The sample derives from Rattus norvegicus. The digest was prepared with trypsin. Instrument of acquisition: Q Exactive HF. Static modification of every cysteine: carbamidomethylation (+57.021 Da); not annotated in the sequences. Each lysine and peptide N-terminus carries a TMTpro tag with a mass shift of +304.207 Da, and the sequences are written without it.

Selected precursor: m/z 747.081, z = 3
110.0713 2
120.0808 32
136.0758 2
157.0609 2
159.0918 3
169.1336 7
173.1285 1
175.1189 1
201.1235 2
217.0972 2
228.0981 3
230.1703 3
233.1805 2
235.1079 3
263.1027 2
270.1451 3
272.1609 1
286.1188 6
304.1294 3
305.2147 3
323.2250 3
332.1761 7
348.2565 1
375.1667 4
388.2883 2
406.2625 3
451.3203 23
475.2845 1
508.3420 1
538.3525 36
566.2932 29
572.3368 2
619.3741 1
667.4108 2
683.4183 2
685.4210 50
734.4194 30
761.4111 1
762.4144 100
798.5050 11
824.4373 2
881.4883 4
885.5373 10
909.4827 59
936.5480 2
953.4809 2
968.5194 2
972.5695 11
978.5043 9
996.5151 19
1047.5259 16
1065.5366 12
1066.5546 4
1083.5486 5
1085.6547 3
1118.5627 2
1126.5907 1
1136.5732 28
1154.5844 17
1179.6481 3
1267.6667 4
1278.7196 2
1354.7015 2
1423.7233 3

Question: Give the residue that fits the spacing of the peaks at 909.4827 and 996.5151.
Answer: Gap of 87.0324 observed, consistent with residue mass 87.0320 for serine (S).

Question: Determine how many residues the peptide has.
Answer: The peptide has 15 residues.

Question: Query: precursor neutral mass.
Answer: The expression (m/z − 1.00728) × 3 evaluates to 2238.221 Da.

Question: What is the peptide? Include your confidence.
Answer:
#1 TCPVFSSALSSLFSK | 99%

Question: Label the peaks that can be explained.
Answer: imm. F at 120.0808, int. LS-CO at 173.1285, int. LS at 201.1235, int. FS-H2O at 217.0972, int. FS at 235.1079, int. SAL at 272.1609, tag ion at 305.2147, b1 at 406.2625, y1 at 451.3203, y2 at 538.3525, b2 at 566.2932, y3-H2O at 667.4108, y3 at 685.4210, a4 at 734.4194, b4 at 762.4144, y4 at 798.5050, a5 at 881.4883, y5 at 885.5373, b5 at 909.4827, a6 at 968.5194, y6 at 972.5695, b6-H2O at 978.5043, b6 at 996.5151, b7-H2O at 1065.5366, b7 at 1083.5486, y7 at 1085.6547, a8 at 1126.5907, b8-H2O at 1136.5732, b8 at 1154.5844, b9 at 1267.6667, b10 at 1354.7015, b11-H2O at 1423.7233

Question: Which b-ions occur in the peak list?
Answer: b1, b2, b4, b5, b6, b7, b8, b9 and b10.

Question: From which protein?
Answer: Urea transporter 1 (Slc14a1, P97689), residues 151 to 165.

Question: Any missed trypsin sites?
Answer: It has none.

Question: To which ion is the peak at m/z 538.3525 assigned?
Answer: m/z 538.3525 corresponds to y2, i.e. the last 2 residues (SK), charge 1+.